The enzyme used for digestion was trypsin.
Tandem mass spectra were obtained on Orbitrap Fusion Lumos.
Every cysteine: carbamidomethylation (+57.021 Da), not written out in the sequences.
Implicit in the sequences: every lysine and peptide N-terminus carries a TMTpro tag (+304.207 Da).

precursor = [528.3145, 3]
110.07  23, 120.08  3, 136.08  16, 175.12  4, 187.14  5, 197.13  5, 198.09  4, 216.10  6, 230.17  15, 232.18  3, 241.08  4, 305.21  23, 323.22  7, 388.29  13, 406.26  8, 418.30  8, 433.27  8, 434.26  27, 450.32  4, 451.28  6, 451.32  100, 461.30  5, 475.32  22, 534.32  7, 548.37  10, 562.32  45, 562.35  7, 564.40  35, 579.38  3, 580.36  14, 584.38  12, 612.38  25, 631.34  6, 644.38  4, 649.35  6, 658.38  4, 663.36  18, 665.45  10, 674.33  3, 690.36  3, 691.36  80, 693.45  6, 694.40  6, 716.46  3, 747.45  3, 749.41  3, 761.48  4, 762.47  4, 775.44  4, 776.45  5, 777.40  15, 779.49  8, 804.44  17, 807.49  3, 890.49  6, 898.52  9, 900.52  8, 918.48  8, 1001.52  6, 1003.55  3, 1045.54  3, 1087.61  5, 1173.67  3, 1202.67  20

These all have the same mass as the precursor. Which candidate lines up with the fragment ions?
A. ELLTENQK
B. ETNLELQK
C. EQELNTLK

Answer C: EQELNTLK.

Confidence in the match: fairly high
Peak identities: int NT-H2O at 198.09; int NT at 216.10; intact tag at 305.21; a1 at 406.26; b1 at 434.26; y1 at 451.32; a2 at 534.32; b2 at 562.32; y2 at 564.40; a3 at 663.36; y3 at 665.45; b3-NH3 at 674.33; b3 at 691.36; y4-H2O at 761.48; y4-NH3 at 762.47; a4 at 776.45; y4 at 779.49; b4 at 804.44; a5 at 890.49; b5 at 918.48; b6-H2O at 1001.52